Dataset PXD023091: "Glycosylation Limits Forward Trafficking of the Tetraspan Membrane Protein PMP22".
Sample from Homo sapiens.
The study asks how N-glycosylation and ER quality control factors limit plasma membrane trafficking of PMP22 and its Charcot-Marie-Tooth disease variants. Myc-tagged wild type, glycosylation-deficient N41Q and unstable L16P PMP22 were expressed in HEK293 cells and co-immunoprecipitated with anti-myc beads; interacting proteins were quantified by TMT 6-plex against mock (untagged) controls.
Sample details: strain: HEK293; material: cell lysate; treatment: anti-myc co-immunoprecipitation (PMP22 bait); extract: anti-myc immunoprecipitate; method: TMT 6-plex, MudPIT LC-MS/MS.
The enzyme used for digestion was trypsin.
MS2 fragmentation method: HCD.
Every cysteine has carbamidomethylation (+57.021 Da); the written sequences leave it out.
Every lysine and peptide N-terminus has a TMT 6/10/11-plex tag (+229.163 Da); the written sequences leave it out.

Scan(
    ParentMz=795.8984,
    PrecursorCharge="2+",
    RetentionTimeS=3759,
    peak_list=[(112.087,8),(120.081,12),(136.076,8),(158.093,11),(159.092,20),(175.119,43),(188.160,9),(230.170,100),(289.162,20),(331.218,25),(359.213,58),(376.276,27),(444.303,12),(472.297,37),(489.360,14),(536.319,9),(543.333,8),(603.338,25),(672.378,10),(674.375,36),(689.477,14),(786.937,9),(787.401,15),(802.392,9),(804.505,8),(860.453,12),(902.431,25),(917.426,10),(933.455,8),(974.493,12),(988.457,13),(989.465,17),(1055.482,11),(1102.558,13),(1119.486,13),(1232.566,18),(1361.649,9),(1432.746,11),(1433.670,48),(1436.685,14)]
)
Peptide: ELMAWNQAENR 99%
Share of listed intensity explained: 58%; Backbone bonds with an ion: 9 of 10; Protein match: Small ribosomal subunit protein mS26 (MRPS26, Q9BYN8); Position in protein: 104-114; Precursor neutral mass: 1589.782 Da; Residues whose order the peaks leave open: A8-E9
Ions assigned:
230.170 whole tag
359.213 b1
175.119 y1
472.297 b2
674.375 b4
603.338 b3
331.218 a1
159.092 immonium W
289.162 y2
1102.558 b7
988.457 y8
860.453 b5
974.493 b6
444.303 a2
158.093 y1-NH3
917.426 y7
112.087 immonium R-NH3